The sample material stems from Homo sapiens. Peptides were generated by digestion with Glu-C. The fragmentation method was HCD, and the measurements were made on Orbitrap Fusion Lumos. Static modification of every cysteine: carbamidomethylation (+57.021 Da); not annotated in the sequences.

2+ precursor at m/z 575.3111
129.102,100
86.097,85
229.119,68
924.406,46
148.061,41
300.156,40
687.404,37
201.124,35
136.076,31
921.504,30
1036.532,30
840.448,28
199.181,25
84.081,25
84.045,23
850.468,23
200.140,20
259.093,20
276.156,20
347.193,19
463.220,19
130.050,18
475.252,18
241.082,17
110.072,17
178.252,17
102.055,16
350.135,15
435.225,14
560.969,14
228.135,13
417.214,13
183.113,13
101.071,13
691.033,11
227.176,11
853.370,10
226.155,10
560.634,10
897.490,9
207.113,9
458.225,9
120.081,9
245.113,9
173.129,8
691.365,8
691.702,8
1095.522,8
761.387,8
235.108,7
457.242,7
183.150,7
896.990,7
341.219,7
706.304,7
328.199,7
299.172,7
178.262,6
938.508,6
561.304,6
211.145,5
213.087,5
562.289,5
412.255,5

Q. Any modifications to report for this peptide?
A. The answer is no.

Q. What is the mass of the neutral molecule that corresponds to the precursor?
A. The expression (m/z − 1.00728) × 2 evaluates to 1148.608 Da.

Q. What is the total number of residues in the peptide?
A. It contains 10 residues.

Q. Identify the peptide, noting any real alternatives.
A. IDAYIVQAKE, probability 99%

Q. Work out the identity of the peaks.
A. 84.05 immonium E-H2O | 84.08 immonium K-NH3 | 86.10 immonium L/I | 101.07 immonium Q | 102.06 immonium E | 130.05 y1-H2O | 136.08 immonium Y | 148.06 y1 | 200.14 int(AK) | 201.12 a2 | 207.11 int(AY-CO) | 228.14 int(VQ) | 229.12 b2 | 235.11 int(AY) | 276.16 y2 | 299.17 int(VQA) | 300.16 b3 | 328.20 int(QAK) | 341.22 int(IVQ) | 347.19 y3 | 350.14 int(DAY) | 412.26 int(IVQA) | 435.23 a4 | 457.24 y4-H2O | 458.23 y4-NH3 | 463.22 b4 | 475.25 y4 | 687.40 y6 | 850.47 y7 | 921.50 y8 | 1036.53 y9